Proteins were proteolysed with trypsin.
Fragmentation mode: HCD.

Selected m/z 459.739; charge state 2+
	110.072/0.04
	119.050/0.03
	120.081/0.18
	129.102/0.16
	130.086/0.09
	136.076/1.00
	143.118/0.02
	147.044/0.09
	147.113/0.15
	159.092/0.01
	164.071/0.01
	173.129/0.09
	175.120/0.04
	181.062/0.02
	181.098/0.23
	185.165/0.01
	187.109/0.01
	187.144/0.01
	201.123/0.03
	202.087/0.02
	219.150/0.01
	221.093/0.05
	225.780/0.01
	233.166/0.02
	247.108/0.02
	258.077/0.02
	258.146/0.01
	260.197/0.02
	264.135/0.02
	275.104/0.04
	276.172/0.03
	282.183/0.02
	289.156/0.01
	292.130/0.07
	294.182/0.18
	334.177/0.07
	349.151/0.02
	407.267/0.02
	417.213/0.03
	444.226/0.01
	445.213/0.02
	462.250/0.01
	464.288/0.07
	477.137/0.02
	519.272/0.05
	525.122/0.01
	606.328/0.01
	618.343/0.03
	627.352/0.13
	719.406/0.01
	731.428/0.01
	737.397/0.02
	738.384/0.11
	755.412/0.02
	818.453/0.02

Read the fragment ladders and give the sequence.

With a charge of 2+, the precursor at m/z 459.739 amounts to 917.463 Da as a neutral molecule.

y series, read from the C-terminus, starting from water plus a proton (19.018):
y1 147.113: +128.095 = K
y2 294.182: +147.069 = F
y3 407.267: +113.085 = L/I
y4 464.288: +57.021 = G
y5 627.352: +163.064 = Y
y6 755.412: +128.060 = Q
What remains between the final y ion and the whole peptide (MH+)? 163.06 = Y

Peptide matched to the spectrum: YQYGLFK, computed mass 917.465 Da. The ladders do not distinguish L from I.

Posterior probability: 99%
Fragment ions:
ion	m/z
F immonium	120.081
y(1)-H2O	129.102
y(1)-NH3	130.086
Y immonium	136.076
y(1)	147.113
int(YG)	221.093
a(2)	264.135
b(2)-NH3	275.104
y(2)-H2O	276.172
b(2)	292.130
y(2)	294.182
int(YGL)	334.177
int(QYG)	349.151
y(3)	407.267
y(4)	464.288
y(5)	627.352
y(6)-NH3	738.384
y(6)	755.412